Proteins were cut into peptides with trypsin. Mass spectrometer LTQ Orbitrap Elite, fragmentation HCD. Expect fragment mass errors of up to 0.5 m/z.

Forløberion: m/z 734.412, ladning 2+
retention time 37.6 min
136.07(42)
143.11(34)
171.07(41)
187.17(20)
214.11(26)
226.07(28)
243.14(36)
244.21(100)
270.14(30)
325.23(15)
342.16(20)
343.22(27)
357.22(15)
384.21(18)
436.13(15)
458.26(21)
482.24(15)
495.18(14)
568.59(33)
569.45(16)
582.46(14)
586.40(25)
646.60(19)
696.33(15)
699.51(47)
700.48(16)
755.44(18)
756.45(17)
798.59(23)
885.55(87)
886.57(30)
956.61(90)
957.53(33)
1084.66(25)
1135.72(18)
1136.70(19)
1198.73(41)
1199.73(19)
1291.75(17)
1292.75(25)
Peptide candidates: {"GLVNQASVLQDVPK": "99%"}
PTMs: none
Chemical formula: C64H110N18O21
Matched intensity: 63%
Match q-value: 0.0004
Assigned peaks:
y2 244.21
y3 343.22
y4 458.26
y5 586.40
y6 699.51
y7 798.59
y8 885.55
y9 956.61
y10 1084.66
y11 1198.73
b2 171.07
b3 270.14
b4 384.21
y3-H2O 325.23
b5-NH3 495.18
a2 143.11
y6 M+1 700.48
y8 M+1 886.57
y9 M+1 957.53
y11 M+1 1199.73